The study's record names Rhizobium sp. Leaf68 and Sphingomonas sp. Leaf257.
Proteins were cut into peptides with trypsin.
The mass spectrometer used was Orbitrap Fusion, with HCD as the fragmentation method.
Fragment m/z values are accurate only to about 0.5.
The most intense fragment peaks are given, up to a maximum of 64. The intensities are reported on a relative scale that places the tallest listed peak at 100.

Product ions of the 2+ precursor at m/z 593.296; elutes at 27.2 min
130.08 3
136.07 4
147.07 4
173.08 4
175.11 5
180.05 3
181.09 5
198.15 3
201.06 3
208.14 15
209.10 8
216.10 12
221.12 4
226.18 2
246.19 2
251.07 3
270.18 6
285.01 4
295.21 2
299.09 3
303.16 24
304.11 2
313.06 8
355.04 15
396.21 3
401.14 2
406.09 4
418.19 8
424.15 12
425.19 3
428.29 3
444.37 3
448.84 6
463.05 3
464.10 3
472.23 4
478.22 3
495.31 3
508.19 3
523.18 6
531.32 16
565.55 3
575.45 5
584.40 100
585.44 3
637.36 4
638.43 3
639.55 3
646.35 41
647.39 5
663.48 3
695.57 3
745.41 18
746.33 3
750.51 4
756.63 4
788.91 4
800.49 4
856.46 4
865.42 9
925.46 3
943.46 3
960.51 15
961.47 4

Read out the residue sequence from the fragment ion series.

Precursor at m/z 593.296 and 2+, hence neutral mass 1184.577 Da.

y series | from C-terminus | start H2O + H+ (19.018):
y1 175.11: +156.09 = R
y2 246.19: +71.08 = A
y3 303.16: +56.97 = G
y4 418.19: +115.03 = D
y5 531.32: +113.13 = L/I
y6 646.35: +115.03 = D
y7 745.41: +99.06 = V
y9 960.51: +215.10 = a gap that may be K/Q + S, or N + T (this step gives no order)
Delta mass, final y ion to intact peptide (MH+): 225.07 = a gap that may be K/Q + P (this step gives no order)

So far the sequence reads [gap 225.07][gap 215.10]VDLDGAR, with masses in place of the unread parts. L stands for leucine or isoleucine, which have the same mass.

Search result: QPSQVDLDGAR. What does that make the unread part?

Gap 225.07 -> QP (225.111)
Gap 215.10 -> SQ (215.091)
Peptide mass: 1184.579 Da (calculated).

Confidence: 99%
Peak annotations:
584.40,precursor-H2O^2+
646.35,y(6)
303.16,y(3)
745.41,y(7)
531.32,y(5)
960.51,y(9)
208.14,b(2)-H2O
424.15,b(4)-NH3
865.42,b(8)-H2O
418.19,y(4)
523.18,b(5)-NH3
175.11,y(1)
647.39,y(6) iso1
637.36,b(6)-H2O
856.46,y(8)-NH3
961.47,y(9) iso1
746.33,y(7) iso1
943.46,y(9)-NH3
425.19,b(4)-NH3 iso1
198.15,a(2)
401.14,y(4)-NH3
226.18,b(2)
295.21,b(3)-H2O
246.19,y(2)